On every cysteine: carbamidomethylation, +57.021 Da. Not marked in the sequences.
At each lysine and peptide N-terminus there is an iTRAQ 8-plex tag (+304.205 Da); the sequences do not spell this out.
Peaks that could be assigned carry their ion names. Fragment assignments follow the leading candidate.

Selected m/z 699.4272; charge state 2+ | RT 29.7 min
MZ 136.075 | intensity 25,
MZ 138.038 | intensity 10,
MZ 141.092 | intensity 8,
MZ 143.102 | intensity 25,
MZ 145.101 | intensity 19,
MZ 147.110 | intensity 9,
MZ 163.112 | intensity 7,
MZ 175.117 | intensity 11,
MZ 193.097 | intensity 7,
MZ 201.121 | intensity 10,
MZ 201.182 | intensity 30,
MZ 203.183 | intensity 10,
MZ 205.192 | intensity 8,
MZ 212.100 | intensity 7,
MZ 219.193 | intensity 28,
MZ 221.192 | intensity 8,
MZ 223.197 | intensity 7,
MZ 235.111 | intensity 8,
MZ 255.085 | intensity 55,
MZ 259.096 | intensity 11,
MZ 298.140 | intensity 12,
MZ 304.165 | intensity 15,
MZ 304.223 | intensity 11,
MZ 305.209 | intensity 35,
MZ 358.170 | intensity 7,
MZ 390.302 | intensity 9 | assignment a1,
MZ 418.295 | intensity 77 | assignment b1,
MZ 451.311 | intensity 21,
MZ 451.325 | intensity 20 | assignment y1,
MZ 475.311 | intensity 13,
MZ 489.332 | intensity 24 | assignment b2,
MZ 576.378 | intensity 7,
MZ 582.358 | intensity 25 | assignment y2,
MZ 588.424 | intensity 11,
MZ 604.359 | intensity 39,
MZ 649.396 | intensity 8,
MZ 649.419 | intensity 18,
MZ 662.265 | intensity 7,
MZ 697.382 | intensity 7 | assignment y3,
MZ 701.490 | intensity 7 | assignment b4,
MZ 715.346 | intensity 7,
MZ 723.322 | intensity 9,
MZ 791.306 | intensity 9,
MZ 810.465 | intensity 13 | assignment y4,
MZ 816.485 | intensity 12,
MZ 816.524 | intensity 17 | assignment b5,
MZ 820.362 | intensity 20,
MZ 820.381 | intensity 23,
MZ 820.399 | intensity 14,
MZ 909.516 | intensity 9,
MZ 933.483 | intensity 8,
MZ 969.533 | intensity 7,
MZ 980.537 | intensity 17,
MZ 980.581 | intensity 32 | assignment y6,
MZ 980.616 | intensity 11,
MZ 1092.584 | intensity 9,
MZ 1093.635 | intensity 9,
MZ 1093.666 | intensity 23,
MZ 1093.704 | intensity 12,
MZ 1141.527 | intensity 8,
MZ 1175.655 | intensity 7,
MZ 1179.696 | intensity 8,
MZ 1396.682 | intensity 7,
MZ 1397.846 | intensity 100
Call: LAVLDMK - high
PTMs: only the fixed ones
Formula: C49[13C]14H112N14[15N]2O16S
Monoisotopic mass: 1396.8573 Da
Precursor error: -12.5 ppm
Intensity explained: 22%
Bonds covered: 6 of 6

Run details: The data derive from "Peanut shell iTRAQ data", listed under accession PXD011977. The sample was sourced from Arachis hypogaea. The sample: run type: fraction series; material: shell; extract: high-pH reversed-phase peptide fraction; itraq channels: mixed treatment conditions. Protease: trypsin. Spectrometer: TripleTOF 5600.